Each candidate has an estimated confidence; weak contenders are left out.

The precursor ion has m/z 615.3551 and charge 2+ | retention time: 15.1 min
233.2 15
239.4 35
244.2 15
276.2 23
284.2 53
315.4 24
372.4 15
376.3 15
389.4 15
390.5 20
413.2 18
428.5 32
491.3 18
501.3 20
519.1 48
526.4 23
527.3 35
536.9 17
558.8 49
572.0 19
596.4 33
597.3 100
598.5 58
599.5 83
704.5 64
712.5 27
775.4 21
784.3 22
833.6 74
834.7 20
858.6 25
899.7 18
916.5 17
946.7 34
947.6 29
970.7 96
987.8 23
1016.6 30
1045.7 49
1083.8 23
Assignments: 833.6 y7 | 704.5 y6 | 284.2 b3 | 1045.7 y9 | 558.8 y10(2+) | 946.7 y8 | 1083.8 b10 | 276.2 y2 | 526.4 b5 | 834.7 y7+i | 372.4 y3-NH3 | 389.4 y3
Assignment: IAVLESEVLEK
P(correct): 0.99
Modified residues: none; Chemical formula: C55H96N12O19; Error: +3.4 ppm; Bonds covered: 8 of 10; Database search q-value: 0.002; Observed mass: 1228.696 Da; Residues whose order the peaks leave open: S6-V8

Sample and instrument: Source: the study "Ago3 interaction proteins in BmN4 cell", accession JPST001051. Taxon: Bombyx mori. The study looks for proteins that co-immunoprecipitate with the PIWI protein Ago3 in silkworm BmN4 cells, to find a Vasa-like helicase acting in piRNA ping-pong amplification. Lysates prepared with or without 1 mM EDTA were immunoprecipitated with anti-Ago3 antibody and the bound proteins were identified by mass spectrometry. Proteolysis: trypsin. Acquisition details: instrument LTQ Orbitrap Velos, fragmentation CID. Fragment masses are of low resolution, good to about 0.5 m/z.